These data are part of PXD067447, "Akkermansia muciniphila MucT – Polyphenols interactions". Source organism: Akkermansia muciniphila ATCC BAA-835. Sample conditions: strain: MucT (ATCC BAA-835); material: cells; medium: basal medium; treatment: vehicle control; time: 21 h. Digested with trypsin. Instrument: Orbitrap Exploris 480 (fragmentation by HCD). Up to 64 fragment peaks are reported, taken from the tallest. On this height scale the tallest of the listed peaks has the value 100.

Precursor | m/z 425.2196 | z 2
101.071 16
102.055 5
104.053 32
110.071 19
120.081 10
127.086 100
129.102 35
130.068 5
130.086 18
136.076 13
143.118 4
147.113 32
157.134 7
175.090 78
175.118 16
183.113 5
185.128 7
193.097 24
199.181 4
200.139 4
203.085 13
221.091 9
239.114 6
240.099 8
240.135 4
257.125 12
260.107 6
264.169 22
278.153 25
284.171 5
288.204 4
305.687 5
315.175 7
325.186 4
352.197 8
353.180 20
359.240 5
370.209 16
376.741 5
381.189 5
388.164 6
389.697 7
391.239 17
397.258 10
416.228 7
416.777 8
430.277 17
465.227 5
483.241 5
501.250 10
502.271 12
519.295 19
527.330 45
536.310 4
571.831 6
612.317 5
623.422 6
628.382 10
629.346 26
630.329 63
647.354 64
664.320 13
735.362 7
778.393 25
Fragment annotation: 147.11 is y_1, 278.15 is y_2, 391.24 is y_3, 519.30 is y_4, 647.35 is y_5, 778.39 is y_6, 389.70 is y_6^2, 203.09 is b_2, 129.10 is y_1-H2O, 130.09 is y_1-NH3, 502.27 is y_4-NH3, 630.33 is y_5-NH3, 381.19 is y_6-NH3^2, 175.09 is a_2, 257.13 is int. QQ, 260.11 is int. MQ, 370.21 is int. QQL, 388.16 is int. MQQ, 501.25 is int. MQQL, 101.07 is Imm-Q, 104.05 is Imm-M
Peptide: AMQQLMK
Posterior probability: 99%
Calculated mass: 848.4248 Da
Matched intensity: 50%
Source protein: Abhydrolase family protein (Amuc_1391, B2UKU2)
Protein positions: 86-92